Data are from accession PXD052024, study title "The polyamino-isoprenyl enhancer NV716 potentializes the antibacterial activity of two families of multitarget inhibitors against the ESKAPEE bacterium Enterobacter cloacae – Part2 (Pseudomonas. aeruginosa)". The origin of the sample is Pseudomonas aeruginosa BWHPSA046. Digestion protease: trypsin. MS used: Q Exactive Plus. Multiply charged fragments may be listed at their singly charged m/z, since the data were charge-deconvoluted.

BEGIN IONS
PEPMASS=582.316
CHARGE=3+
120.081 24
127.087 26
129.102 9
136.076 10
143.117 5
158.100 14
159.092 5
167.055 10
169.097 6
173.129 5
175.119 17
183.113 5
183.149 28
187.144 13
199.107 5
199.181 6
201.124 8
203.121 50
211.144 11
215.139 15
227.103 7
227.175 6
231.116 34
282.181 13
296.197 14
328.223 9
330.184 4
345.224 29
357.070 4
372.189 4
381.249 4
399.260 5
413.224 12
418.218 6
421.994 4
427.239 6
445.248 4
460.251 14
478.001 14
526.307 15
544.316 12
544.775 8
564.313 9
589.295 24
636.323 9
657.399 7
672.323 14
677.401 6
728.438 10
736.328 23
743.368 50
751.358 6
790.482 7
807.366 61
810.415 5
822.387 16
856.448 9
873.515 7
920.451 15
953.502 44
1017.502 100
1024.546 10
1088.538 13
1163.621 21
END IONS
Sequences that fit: {"MVVTLIAPIAM[+15.9949]EDGLR": 0.99}
Elemental formula: C76H133N19O23S2
Monoisotopic mass: 1743.9263 Da
Share of listed intensity explained: 71%
Observed mass: 1743.926 Da
Residues the ladder does not order: M1-V2, T4-L5, G14-L15
Peak annotations: {"y1": 175.119, "y3": 345.224, "y4": 460.251, "y5": 589.295, "y6": 736.328, "y7": 807.366, "y8": 920.451, "y9": 1017.502, "y10": 1088.538, "y10 2+": 544.775, "b2": 231.116, "b3": 330.184, "b5": 544.316, "b6": 657.399, "b7": 728.438, "y7-CH4SO": 743.368, "y8-CH4SO": 856.448, "y9-CH4SO": 953.502, "y10-CH4SO": 1024.546, "b4-H2O": 413.224, "b5-H2O": 526.307, "a2": 203.121, "internal-AP": 169.097, "internal-VT-CO": 173.129, "internal-VT-H2O": 183.113, "internal-PI-CO": 183.149, "internal-TL-CO": 187.144, "internal-LI-CO": 199.181, "internal-VT": 201.124, "internal-PI": 211.144, "internal-TL": 215.139, "internal-LI": 227.175, "internal-IAP": 282.181, "internal-TLI": 328.223, "internal-TLIA": 399.260}